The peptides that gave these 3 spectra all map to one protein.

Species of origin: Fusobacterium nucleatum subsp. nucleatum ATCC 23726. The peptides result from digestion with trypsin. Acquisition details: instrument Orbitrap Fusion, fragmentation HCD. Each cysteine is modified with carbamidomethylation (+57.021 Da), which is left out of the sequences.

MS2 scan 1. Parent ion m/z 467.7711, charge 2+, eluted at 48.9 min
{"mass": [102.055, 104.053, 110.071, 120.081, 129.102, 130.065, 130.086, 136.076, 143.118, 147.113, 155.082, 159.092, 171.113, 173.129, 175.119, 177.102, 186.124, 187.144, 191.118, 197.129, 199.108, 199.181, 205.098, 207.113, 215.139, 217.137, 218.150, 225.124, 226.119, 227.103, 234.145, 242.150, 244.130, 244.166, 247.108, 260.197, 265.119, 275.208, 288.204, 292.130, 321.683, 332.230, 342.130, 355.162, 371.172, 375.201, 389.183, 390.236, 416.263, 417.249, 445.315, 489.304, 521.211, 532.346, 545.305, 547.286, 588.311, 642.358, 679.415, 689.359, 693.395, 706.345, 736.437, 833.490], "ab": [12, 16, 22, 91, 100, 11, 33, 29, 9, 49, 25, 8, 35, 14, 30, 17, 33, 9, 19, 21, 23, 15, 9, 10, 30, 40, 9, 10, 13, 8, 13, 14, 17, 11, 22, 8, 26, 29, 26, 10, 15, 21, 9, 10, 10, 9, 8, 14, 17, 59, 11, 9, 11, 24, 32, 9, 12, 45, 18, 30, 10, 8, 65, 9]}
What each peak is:
m/z 147.113: y1
m/z 275.208: y2
m/z 332.230: y3
m/z 445.315: y4
m/z 532.346: y5
m/z 679.415: y6
m/z 736.437: y7
m/z 833.490: y8
m/z 417.249: y8^2
m/z 199.108: b2
m/z 129.102: y1-H2O
m/z 130.086: y1-NH3
m/z 171.113: a2
m/z 292.130: internal-GFS
m/z 389.183: internal-PGFS
m/z 120.081: imm F
Candidates, best first:
#1 TPGFSIGKK (0.99)

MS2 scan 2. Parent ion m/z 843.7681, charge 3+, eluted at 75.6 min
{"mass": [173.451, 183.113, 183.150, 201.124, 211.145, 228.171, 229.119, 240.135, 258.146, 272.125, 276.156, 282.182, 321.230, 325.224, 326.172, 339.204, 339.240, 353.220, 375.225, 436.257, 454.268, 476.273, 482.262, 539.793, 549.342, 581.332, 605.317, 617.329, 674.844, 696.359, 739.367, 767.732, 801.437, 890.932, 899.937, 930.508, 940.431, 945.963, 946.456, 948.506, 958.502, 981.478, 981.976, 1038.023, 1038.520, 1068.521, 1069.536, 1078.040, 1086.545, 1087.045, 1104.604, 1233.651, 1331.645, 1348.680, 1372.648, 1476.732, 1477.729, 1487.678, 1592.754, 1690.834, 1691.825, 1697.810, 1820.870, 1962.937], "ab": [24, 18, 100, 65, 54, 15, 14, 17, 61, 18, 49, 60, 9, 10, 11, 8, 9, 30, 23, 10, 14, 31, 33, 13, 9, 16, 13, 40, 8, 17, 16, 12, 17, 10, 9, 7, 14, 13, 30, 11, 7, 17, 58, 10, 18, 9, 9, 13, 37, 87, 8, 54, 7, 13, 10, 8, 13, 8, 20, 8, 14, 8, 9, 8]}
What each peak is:
m/z 276.156: y2
m/z 375.225: y3
m/z 476.273: y4
m/z 605.317: y5
m/z 801.437: y7
m/z 948.506: y8
m/z 1104.604: y9
m/z 1233.651: y10
m/z 617.329: y10^2
m/z 1348.680: y11
m/z 674.844: y11^2
m/z 1477.729: y12
m/z 739.367: y12^2
m/z 1592.754: y13
m/z 1691.825: y14
m/z 1820.870: y15
m/z 946.456: y16^2
m/z 1962.937: y17
m/z 981.976: y17^2
m/z 1038.520: y18^2
m/z 1087.045: y19^2
m/z 767.732: y20^3
m/z 229.119: b2
m/z 454.268: b4
m/z 1078.040: b19^2
m/z 258.146: y2-H2O
m/z 930.508: y8-H2O
m/z 1331.645: y11-NH3
m/z 339.204: b3-H2O
m/z 436.257: b4-H2O
m/z 549.342: b5-H2O
m/z 1069.536: b19-NH3^2
m/z 201.124: a2
m/z 183.150: internal-PI-CO
m/z 211.145: internal-PI
m/z 228.171: internal-VK
m/z 272.125: internal-AAE
m/z 282.182: internal-PIA
m/z 325.224: internal-VKP
m/z 326.172: internal-PVE
m/z 339.240: internal-KPI
m/z 353.220: internal-PIAA
m/z 482.262: internal-PIAAE
m/z 581.332: internal-PIAAEV
Candidates, best first:
#1 EVKPIAAEVDEN(deam)ERFPVETVEK (0.99)

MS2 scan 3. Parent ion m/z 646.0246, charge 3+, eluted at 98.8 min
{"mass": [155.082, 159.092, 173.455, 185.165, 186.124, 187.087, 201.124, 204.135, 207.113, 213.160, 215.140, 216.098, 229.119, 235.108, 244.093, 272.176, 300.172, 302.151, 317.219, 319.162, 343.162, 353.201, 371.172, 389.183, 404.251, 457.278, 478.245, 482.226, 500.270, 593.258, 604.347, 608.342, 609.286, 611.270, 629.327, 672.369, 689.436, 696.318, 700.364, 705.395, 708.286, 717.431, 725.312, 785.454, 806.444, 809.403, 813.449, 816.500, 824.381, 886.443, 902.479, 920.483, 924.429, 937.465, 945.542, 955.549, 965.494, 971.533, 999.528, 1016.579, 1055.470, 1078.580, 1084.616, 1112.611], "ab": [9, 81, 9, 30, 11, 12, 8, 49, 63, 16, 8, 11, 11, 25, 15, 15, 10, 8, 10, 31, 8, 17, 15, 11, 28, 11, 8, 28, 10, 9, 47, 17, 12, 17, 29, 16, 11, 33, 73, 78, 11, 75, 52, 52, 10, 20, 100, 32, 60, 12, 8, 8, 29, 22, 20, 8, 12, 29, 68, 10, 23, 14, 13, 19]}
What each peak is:
m/z 204.135: y2
m/z 317.219: y3
m/z 404.251: y4
m/z 608.342: y6
m/z 705.395: y7
m/z 353.201: y7^2
m/z 806.444: y8
m/z 920.483: y9
m/z 186.124: b2
m/z 457.278: b5
m/z 604.347: b6
m/z 717.431: b7
m/z 816.500: b8
m/z 945.542: b9
m/z 1016.579: b10
m/z 902.479: y9-H2O
m/z 1112.611: b11-H2O
m/z 689.436: a7
m/z 302.151: internal-PGF
m/z 389.183: internal-PGFS
Candidates, best first:
#1 KGISAFIVEANTPGFSIGK (0.99)

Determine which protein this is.
Acyl-CoA dehydrogenase, C-terminal domain protein (bcd2, D5RDU9).

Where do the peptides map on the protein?
EVKPIAAEVDENERFPVETVEK (23-44), KGISAFIVEANTPGFSIGK (181-199), TPGFSIGKK (192-200).

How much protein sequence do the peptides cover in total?
Coverage by residue: 42 of 381 (11%).